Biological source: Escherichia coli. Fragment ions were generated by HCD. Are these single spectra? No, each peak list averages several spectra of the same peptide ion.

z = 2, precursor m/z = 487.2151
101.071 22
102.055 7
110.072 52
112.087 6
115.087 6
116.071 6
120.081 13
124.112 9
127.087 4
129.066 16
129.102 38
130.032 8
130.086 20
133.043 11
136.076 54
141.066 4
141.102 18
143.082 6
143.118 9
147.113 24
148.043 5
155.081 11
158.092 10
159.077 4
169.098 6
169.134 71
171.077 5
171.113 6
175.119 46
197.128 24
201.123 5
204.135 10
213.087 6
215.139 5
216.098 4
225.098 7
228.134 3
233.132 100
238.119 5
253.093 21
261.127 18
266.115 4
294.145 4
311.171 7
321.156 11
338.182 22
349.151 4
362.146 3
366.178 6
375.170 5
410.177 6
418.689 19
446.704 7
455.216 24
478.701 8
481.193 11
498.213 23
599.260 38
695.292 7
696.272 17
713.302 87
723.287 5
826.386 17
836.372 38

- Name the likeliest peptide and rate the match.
  M[Oxidation]LNTC[Carbamidomethyl]YR (firm)

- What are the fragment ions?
  112.087,immonium R-NH3
133.043,immonium C(cam)
136.076,immonium Y
158.092,y1-NH3+
175.119,y1+
197.128,b2-CH4SO+
216.098,int NT
228.134,int LN
233.132,a2+
261.127,b2+
311.171,b3-CH4SO+
321.156,y2-NH3+
338.182,y2+
375.170,b3+
455.216,p-CH4SO++
478.701,p-NH3++
498.213,y3+
599.260,y4+
695.292,y5-H2O+
696.272,y5-NH3+
713.302,y5+
826.386,y6+

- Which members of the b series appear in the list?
  b2 and b3.